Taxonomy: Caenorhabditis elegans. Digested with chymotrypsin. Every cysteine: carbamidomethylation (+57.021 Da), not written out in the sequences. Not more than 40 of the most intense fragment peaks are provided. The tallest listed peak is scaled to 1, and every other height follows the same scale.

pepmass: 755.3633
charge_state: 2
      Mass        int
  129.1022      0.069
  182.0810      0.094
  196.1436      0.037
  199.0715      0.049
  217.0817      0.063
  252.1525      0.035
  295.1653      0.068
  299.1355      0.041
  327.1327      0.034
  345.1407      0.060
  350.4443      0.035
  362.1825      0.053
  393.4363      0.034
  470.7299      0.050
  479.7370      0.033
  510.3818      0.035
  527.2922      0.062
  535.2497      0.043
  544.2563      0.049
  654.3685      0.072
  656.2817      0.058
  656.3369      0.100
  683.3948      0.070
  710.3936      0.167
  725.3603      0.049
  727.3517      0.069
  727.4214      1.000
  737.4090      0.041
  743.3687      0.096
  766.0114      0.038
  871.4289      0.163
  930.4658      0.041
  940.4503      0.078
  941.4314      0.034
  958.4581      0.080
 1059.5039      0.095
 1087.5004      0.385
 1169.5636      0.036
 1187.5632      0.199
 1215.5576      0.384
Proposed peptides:
1. ERLQESQSEQIY (almost certain)
Molecular formula: C63H100N18O25; Theoretical neutral mass: 1508.7107 Da; Share of listed intensity explained: 54%; Bonds covered: 8 of 11; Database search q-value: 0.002; From protein: Importin subunit alpha-2 (ima-2, P91276); Species: Caenorhabditis elegans
Matched peaks: b9 (1087.5004) | b10 (1215.5576) | a10 (1187.5632) | b7 (871.4289) | b5 (656.3369) | b6 (743.3687) | a9 (1059.5039) | y1 (182.0810) | b8 (958.4581) | b8-H2O (940.4503) | y2 (295.1653) | ES internal (217.0817) | b4 (527.2922) | QES internal (345.1407) | b8-H2O++ (470.7299) | b9++ (544.2563) | ES-H2O internal (199.0715) | b6-H2O (725.3603) | a8 (930.4658) | b8-NH3 (941.4314) | QES-H2O internal (327.1327) | b8++ (479.7370)